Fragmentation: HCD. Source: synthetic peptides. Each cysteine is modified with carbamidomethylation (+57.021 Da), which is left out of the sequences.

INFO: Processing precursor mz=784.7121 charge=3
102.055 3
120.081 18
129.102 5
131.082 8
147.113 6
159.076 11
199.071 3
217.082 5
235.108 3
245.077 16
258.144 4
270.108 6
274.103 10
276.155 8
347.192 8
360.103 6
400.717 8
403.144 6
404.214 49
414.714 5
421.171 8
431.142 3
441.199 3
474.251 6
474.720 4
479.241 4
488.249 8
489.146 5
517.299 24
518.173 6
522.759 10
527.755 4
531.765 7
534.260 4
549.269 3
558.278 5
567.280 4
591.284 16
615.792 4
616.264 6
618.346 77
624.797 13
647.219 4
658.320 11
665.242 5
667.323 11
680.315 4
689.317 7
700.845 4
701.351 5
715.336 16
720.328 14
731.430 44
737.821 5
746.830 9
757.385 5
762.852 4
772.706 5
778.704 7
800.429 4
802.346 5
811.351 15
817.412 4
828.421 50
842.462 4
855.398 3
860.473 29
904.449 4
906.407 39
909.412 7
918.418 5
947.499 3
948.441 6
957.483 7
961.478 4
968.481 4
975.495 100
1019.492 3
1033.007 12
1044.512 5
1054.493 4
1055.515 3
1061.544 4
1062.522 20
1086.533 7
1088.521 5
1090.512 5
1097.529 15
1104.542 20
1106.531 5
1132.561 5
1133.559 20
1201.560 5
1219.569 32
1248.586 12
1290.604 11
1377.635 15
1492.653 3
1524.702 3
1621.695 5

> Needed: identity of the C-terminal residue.
Lysine, i.e. K.

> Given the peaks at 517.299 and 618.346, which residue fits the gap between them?
Subtraction gives 101.047, which matches the residue mass of threonine (T) (101.048).

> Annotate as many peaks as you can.
975.50 b9 | 618.35 y6 | 828.42 b8 | 404.21 y4 | 731.43 y7 | 1219.57 y11 | 860.47 y8 | 517.30 y5 | 1104.54 y10 | 1062.52 b10 | 1133.56 b11 | 120.08 F immonium | 715.34 b7 | 245.08 ED internal | 1377.64 b13 | 811.35 b15²⁺ | 1097.53 y20²⁺ | 624.80 b12²⁺ | 1248.59 b12 | 1033.01 y19²⁺ | 159.08 b2 | 1290.60 y12 | 522.76 b10-H2O²⁺ | 274.10 SAD internal | 746.83 b14²⁺ | 131.08 a2 | 488.25 b9²⁺ | 421.17 FSAD internal | 347.19 y3 | 276.16 y2 | 531.77 b10²⁺ | 778.70 precursor-H2O³⁺ | 1086.53 y10-H2O | 909.41 b17-H2O²⁺ | 957.48 b9-H2O | 689.32 b13²⁺ | 403.14 b4 | 147.11 y1 | 360.10 DED internal | 270.11 b3-H2O | 616.26 b6 | 1621.70 b15 | 129.10 y1-H2O | 1044.51 b10-H2O | 1201.56 y11-H2O | 558.28 b11-H2O²⁺ | 217.08 SE internal | 1088.52 y20-H2O²⁺ | 489.15 DEDE internal | 414.71 b8²⁺ | 737.82 b14-H2O²⁺ | 802.35 b15-H2O²⁺ | 918.42 b17²⁺ | 800.43 a8 | 680.32 b13-H2O²⁺ | 567.28 b11²⁺ | 615.79 b12-H2O²⁺ | 762.85 y14²⁺ | 258.14 y2-H2O | 479.24 b9-H2O²⁺ | 842.46 y8-H2O | 947.50 a9 | 431.14 ADED internal | 235.11 FS internal | 102.06 E immonium | 1524.70 y14 | 199.07 SE-H2O internal | 1492.65 b14

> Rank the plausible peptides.
ASEDGRVLFSADEDEITIGAEK
Conf.: 0.99

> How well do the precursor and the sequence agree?
Since the calculated m/z is 784.7116, the error works out to +0.7 ppm.

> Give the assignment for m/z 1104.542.
The peak at m/z 1104.542 is y10: the last 10 residues (EDEITIGAEK), charge 1+.

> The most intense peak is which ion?
m/z 975.495 is b9: the first 9 residues (ASEDGRVLF), charge 1+.